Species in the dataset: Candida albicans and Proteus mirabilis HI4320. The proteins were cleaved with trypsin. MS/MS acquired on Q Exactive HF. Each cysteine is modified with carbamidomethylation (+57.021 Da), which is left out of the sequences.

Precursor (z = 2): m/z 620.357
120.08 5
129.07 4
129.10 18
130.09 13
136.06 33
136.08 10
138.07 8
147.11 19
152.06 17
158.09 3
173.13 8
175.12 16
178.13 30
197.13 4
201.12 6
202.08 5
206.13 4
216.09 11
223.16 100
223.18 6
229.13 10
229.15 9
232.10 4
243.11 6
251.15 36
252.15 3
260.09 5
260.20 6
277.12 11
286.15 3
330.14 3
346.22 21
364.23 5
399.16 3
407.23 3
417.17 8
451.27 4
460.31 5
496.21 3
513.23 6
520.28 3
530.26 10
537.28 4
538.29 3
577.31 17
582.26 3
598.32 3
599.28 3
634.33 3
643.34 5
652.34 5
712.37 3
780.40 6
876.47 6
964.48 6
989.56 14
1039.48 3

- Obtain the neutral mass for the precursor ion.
  It comes to 1238.699 Da, via (m/z − 1.00728) × 2.

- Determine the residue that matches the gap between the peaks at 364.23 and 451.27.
  Observed 87.04, residue mass 87.03, matched to serine (S).

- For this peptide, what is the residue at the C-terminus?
  Lysine, K.

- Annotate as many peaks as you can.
  129.10 (y1-H2O), 130.09 (y1-NH3), 147.11 (y1), 173.13 (internal LS-CO), 201.12 (internal LS), 202.08 (internal SN), 223.16 (a2), 243.11 (internal NQ), 251.15 (b2), 260.20 (y2), 330.14 (internal SNQ), 346.22 (b3-H2O), 364.23 (b3), 417.17 (internal SSNQ), 451.27 (b4), 460.31 (y4), 634.33 (b6-H2O), 652.34 (b6), 780.40 (b7), 876.47 (y8), 989.56 (y9)

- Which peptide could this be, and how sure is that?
  * HILSSNQISLK - 0.99

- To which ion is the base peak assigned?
  m/z 223.16 = a2; the first 2 residues (HI), charge 1+, minus CO.